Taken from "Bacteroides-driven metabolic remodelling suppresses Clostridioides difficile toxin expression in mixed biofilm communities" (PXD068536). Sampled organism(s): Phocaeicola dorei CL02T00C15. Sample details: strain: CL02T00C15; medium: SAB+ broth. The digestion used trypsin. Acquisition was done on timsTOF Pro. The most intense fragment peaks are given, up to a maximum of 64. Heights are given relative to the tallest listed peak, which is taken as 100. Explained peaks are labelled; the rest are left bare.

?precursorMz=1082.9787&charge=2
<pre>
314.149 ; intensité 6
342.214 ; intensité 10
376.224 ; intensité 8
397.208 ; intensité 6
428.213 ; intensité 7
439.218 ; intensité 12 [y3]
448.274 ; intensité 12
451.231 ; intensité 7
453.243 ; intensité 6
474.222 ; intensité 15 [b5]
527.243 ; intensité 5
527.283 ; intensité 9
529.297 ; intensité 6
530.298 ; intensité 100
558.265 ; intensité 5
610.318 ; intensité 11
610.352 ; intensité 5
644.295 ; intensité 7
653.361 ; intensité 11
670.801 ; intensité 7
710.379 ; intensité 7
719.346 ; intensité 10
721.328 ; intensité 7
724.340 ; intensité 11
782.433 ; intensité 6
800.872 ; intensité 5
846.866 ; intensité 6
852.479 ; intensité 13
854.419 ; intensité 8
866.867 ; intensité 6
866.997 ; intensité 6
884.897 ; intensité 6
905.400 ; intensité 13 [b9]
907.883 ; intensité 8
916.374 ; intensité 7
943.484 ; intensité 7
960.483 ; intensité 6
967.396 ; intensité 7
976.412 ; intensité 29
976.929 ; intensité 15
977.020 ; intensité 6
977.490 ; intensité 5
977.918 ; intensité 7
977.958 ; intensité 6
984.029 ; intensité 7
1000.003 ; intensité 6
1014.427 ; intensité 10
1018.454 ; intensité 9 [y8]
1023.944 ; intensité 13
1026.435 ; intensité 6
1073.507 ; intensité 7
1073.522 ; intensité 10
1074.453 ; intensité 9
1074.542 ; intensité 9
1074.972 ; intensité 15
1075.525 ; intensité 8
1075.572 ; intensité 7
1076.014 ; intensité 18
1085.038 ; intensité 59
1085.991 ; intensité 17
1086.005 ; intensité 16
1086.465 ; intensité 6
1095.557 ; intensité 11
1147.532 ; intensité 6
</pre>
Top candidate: SSDIATSGWGNAYMDGIEYK
Reliability: fairly confident, 90%
Alternatives: none
Modifications: none | Molecular formula: C94H137N23O34S | Monoisotopic mass: 2163.9419 Da | Error: +0.4 ppm | Backbone bonds with an ion: 4 of 19 | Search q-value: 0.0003 | Stretches of unproven order: S1-A5, T6-W9, G10-A12, Y13-I17, E18-K20